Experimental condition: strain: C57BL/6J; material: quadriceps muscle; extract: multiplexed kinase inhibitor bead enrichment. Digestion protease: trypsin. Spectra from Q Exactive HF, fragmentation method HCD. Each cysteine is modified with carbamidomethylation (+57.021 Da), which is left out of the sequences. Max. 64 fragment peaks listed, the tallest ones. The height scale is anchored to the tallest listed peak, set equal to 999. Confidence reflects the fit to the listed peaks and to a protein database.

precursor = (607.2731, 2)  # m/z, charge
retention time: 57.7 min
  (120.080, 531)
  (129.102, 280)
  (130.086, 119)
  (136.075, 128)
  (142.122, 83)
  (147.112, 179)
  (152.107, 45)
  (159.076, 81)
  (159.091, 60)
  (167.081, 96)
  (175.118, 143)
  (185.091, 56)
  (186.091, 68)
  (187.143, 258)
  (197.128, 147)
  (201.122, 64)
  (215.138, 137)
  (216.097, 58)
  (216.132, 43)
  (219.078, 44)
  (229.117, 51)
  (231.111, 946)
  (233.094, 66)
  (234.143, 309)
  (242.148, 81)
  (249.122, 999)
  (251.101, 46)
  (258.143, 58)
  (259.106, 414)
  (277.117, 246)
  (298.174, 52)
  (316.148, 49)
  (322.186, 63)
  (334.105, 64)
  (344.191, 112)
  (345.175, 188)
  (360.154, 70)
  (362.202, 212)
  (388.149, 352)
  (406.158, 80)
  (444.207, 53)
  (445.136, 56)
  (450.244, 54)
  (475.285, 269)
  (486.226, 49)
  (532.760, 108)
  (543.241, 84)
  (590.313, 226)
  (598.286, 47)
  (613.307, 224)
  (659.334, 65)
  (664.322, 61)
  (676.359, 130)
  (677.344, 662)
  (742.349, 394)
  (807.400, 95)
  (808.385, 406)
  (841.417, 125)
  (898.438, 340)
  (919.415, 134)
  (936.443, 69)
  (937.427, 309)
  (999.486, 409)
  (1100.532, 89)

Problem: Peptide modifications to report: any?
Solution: Yes. Modification entry: deamidation on N6.

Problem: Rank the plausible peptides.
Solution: EFEMSN(+0.98)LQSK (0.99)

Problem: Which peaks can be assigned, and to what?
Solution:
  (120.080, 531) imm F
  (129.102, 280) y1-H2O
  (130.086, 119) y1-NH3
  (136.075, 128) ?
  (142.122, 83) ?
  (147.112, 179) y1
  (152.107, 45) ?
  (159.076, 81) ?
  (159.091, 60) ?
  (167.081, 96) ?
  (175.118, 143) ?
  (185.091, 56) ?
  (186.091, 68) ?
  (187.143, 258) ?
  (197.128, 147) ?
  (201.122, 64) int N(+0.98)L-CO
  (215.138, 137) ?
  (216.097, 58) int QS
  (216.132, 43) y2-H2O
  (219.078, 44) int MS
  (229.117, 51) int N(+0.98)L
  (231.111, 946) ?
  (233.094, 66) ?
  (234.143, 309) y2
  (242.148, 81) int LQ
  (249.122, 999) a2
  (251.101, 46) ?
  (258.143, 58) ?
  (259.106, 414) b2-H2O
  (277.117, 246) b2
  (298.174, 52) ?
  (316.148, 49) int SN(+0.98)L
  (322.186, 63) ?
  (334.105, 64) int MSN(+0.98)
  (344.191, 112) y3-H2O
  (345.175, 188) y3-NH3
  (360.154, 70) ?
  (362.202, 212) y3
  (388.149, 352) b3-H2O
  (406.158, 80) b3
  (444.207, 53) int SN(+0.98)LQ
  (445.136, 56) ?
  (450.244, 54) ?
  (475.285, 269) y4
  (486.226, 49) ?
  (532.760, 108) ?
  (543.241, 84) ?
  (590.313, 226) y5
  (598.286, 47) ?
  (613.307, 224) ?
  (659.334, 65) y6-H2O
  (664.322, 61) ?
  (676.359, 130) ?
  (677.344, 662) y6
  (742.349, 394) ?
  (807.400, 95) ?
  (808.385, 406) y7
  (841.417, 125) ?
  (898.438, 340) ?
  (919.415, 134) y8-H2O
  (936.443, 69) ?
  (937.427, 309) y8
  (999.486, 409) ?
  (1100.532, 89) ?

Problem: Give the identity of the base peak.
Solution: The signal at m/z 249.122 is annotated a2: the first 2 residues (EF), charge 1+, minus CO.

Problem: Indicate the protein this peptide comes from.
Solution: Myosin-2 (Myh2, G3UW82), residues 1091 to 1100; it is shared, with other genes numbering 2.

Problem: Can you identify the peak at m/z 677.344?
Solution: m/z 677.344 is labelled y6, which refers to the last 6 residues (SNLQSK), charge 1+.

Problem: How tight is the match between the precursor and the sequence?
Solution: m/z calculated: 607.2739. Resulting error: -1.3 ppm.